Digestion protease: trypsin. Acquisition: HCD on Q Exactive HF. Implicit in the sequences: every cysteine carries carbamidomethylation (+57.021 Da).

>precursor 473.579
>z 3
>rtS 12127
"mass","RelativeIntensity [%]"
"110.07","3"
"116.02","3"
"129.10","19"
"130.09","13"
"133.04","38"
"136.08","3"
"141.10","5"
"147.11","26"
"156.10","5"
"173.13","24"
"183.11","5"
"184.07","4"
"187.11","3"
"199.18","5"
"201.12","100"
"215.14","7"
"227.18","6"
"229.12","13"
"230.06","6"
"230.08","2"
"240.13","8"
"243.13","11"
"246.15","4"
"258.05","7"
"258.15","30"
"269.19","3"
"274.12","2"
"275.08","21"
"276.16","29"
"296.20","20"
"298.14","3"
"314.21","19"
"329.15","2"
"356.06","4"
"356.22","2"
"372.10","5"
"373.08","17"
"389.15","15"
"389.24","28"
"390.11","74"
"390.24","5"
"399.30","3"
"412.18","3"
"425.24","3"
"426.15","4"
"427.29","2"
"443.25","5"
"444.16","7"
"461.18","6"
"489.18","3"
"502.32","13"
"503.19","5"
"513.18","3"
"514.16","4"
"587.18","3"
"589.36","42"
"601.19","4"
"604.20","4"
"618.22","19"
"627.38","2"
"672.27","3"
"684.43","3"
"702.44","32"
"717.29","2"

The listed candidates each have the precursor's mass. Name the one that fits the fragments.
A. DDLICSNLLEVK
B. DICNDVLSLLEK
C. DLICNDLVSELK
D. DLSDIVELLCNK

Answer: B

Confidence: 0.99
Peak labels:
- 129.10: y1-18
- 130.09: y1-17
- 133.04: imm(C(cam))
- 147.11: y1
- 199.18: internal LL-28
- 201.12: a2
- 215.14: internal LE-28
- 227.18: internal LL
- 229.12: b2
- 230.08: internal ND
- 243.13: internal LE
- 258.15: y2-18
- 274.12: internal IC
- 275.08: internal CN
- 276.16: y2
- 296.20: internal LSL-18
- 314.21: internal LSL
- 329.15: internal NDV
- 356.22: internal LLE
- 389.15: b3
- 389.24: y3
- 390.11: internal CND
- 427.29: internal LSLL
- 443.25: internal SLLE
- 489.18: internal CNDV
- 502.32: y4
- 503.19: b4
- 589.36: y5
- 601.19: b5-17
- 618.22: b5
- 684.43: y6-18
- 702.44: y6
- 717.29: b6